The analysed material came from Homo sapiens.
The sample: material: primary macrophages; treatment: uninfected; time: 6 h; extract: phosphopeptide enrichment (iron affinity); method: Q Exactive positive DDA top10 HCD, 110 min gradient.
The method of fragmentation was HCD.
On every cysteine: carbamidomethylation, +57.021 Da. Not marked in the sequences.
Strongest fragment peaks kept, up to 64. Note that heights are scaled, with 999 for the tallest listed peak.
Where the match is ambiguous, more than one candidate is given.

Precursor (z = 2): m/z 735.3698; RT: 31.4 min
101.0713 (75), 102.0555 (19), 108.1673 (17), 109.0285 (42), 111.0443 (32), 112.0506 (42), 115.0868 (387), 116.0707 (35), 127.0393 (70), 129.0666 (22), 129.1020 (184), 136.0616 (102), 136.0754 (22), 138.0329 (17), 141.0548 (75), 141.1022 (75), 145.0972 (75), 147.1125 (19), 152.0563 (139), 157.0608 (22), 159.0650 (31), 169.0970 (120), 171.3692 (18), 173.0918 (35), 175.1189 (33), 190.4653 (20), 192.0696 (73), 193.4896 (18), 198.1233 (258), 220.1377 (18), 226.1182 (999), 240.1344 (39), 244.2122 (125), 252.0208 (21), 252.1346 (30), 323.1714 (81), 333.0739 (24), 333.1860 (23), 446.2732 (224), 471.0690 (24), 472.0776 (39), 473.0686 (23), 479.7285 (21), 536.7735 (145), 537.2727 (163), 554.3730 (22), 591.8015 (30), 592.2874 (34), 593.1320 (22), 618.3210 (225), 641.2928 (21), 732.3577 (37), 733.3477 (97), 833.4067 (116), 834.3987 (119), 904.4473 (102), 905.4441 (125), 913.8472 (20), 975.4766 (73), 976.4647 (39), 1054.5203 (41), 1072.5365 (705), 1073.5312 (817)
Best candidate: TAPQPAATNGDLASR (0.99)
Calculated monoisotopic mass: 1468.7270 Da; Error: -1.3 ppm; Matched intensity: 48%; From protein: Calcium-transporting ATPase type 2C member 1 (ATP2C1, P98194); Residues: 199-213; Protein's organism: Homo sapiens; Precursor neutral mass: 1468.725 Da
Fragment matches: 101.0713 imm Q; 145.0972 a2; 173.0918 b2; 175.1189 y1; 240.1344 internal-PAA; 252.1346 b3-H2O; 323.1714 internal-PQP; 333.1860 y3; 446.2732 y4; 479.7285 y10-NH3++; 536.7735 y11++; 537.2727 y11++ iso1; 591.8015 y12-H2O++; 592.2874 y12-NH3++; 618.3210 y6; 732.3577 y7; 833.4067 y8; 834.3987 b9-H2O; 904.4473 y9; 975.4766 y10; 1054.5203 y11-H2O; 1072.5365 y11; 1073.5312 y11 iso1